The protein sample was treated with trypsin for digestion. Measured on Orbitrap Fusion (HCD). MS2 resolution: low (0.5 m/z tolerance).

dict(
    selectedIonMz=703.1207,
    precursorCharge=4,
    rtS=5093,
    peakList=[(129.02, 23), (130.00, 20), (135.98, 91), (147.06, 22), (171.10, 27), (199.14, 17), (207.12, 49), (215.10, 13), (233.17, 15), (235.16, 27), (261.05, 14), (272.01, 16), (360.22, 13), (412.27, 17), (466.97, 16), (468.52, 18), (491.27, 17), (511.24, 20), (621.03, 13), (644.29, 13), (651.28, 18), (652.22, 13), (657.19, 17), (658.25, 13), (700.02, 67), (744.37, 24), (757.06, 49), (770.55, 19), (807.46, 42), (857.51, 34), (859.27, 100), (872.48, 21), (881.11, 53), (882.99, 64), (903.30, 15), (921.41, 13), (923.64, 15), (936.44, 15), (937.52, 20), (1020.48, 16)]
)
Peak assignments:
147.06,y1
360.22,y4
857.51,y8
651.28,y12 2+
700.02,y13 2+
466.97,y13 3+
757.06,y14 2+
807.46,y15 2+
881.11,y16 2+
937.52,y17 2+
859.27,y23 3+
882.99,y24 3+
235.16,b2
412.27,b7 2+
936.44,b8
129.02,y1-H2O
207.12,a2
135.98,Y immonium
Proposed sequence: YAGERVM(ox)LLFTNPTDVERLVEGGVK, probability 0.50; else YAGERVM(ox)LLFTNPTDVERIVEGGVK, probability 0.50
I/L variants: identical fragment masses.